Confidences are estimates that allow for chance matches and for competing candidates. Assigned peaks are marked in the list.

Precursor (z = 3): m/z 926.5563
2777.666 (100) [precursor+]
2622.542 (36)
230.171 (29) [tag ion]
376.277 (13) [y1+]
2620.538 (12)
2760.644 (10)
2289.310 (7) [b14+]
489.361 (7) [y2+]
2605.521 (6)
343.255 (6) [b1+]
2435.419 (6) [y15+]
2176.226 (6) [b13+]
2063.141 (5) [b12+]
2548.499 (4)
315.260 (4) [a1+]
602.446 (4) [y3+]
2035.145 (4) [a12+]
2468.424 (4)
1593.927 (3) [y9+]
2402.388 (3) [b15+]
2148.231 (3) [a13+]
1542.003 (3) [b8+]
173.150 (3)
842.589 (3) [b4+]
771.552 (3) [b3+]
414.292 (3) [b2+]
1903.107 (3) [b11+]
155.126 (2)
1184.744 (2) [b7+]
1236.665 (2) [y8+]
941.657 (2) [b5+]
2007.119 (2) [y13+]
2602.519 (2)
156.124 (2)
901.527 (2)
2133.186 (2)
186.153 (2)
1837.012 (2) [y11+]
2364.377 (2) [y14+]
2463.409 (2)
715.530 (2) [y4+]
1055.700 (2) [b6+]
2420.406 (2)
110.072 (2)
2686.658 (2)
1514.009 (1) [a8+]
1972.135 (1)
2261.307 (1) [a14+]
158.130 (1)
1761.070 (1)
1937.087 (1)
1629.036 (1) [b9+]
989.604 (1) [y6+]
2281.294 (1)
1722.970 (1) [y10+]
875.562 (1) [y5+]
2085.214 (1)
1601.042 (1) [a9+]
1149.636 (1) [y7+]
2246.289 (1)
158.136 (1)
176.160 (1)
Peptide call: [TMT6plex]-IAK[TMT6plex]AVNEK[TMT6plex]SC[Carbamidomethyl]NC[Carbamidomethyl]LLLK[TMT6plex] (prob. 0.99)
Modifications: a TMT 6/10/11-plex tag on the N-terminus, a TMT 6/10/11-plex tag on K3, a TMT 6/10/11-plex tag on K8, carbamidomethylation on C10, carbamidomethylation on C12 and a TMT 6/10/11-plex tag on K16; Elemental formula: C111[13C]16H221N27[15N]4O32S2; Monoisotopic mass: 2776.6479 Da; Precursor error: -0.3 ppm; Share of listed intensity explained: 70%; Bond coverage: 15 of 15; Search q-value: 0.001; Organism: Homo sapiens; Residues the ladder does not order: none

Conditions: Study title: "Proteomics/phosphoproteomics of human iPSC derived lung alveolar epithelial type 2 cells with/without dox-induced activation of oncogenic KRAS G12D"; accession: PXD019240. Sampled organism(s): Homo sapiens. Sample conditions: strain: iPSC line with NKX2-1 GFP and SFTPC tdTomato reporters; material: iPSC-derived alveolar epithelial type 2 cells; genotype: doxycycline-inducible KRAS G12D in AAVS1; extract: whole proteome; tmt mix: doxycycline vs vehicle. Enzyme: trypsin. Measurements were performed with Q Exactive HF-X as the instrument. Peaks come from MaxQuant's processed lists, in which most multiply charged fragments are given as 1+.